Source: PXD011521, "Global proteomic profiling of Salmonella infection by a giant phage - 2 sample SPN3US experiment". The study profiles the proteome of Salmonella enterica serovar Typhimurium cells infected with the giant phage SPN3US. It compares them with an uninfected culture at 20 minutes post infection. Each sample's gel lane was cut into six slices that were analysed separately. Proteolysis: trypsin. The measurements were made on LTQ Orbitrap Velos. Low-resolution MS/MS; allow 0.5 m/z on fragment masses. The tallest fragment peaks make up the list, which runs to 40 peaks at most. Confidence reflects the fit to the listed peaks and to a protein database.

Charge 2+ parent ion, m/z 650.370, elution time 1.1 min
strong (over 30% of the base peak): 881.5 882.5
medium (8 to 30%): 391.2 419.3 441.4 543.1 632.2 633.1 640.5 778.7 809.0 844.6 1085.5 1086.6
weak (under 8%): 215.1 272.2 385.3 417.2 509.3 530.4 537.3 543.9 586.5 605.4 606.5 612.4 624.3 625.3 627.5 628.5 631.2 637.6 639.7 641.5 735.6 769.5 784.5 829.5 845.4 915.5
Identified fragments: {"385.3": "y3", "612.4": "y5", "881.5": "y8", "441.4": "y8(2+)", "1085.5": "y10", "543.1": "y10(2+)", "215.1": "b2", "272.2": "b3", "419.3": "b4", "915.5": "b9", "391.2": "a4", "882.5": "y8 13C", "1086.6": "y10 13C"}
Possible identities:
  TIGFPTANLPLR 0.99
PTMs: none | Molecular formula: C60H98N16O16 | Cleavages seen: 5 of 11 | Precursor neutral mass: 1298.725 Da